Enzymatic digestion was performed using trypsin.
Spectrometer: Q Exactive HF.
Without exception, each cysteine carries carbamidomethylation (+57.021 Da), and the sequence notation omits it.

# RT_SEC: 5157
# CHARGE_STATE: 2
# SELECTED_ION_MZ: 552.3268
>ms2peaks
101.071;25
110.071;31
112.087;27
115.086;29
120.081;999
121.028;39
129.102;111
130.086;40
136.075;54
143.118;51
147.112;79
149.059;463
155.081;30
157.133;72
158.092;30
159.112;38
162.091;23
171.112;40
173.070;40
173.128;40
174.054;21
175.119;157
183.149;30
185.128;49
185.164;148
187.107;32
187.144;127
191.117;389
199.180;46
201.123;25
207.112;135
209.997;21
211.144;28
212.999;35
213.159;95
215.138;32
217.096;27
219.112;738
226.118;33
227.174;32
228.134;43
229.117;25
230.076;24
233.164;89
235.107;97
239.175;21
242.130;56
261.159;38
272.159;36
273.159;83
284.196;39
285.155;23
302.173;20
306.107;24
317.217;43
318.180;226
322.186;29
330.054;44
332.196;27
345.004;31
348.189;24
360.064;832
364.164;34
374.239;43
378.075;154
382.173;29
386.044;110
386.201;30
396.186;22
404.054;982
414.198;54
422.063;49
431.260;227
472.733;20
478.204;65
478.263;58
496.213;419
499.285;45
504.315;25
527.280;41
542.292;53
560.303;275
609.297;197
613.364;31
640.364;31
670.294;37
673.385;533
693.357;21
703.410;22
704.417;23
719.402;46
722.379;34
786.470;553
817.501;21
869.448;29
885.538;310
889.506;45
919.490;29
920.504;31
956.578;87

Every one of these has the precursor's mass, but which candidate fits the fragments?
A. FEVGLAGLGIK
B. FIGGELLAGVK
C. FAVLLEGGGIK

Option C. Count of matched b and y ions: 3 for A, 6 for B and 11 for C.

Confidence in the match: 99%
Explained peaks:
  120.08 imm F
  129.10 y1-18
  130.09 y1-17
  143.12 int AV-28
  147.11 y1
  171.11 int AV
  185.16 int VL-28
  191.12 a2
  199.18 int LL-28
  213.16 int VL
  219.11 b2
  227.17 int LL
  228.13 int GGI
  284.20 int AVL
  285.16 int GGGI
  317.22 y3
  318.18 b3
  374.24 y4
  431.26 b4
  542.29 y6-18
  560.30 y6
  673.39 b6
  786.47 y8
  885.54 y9
  956.58 y10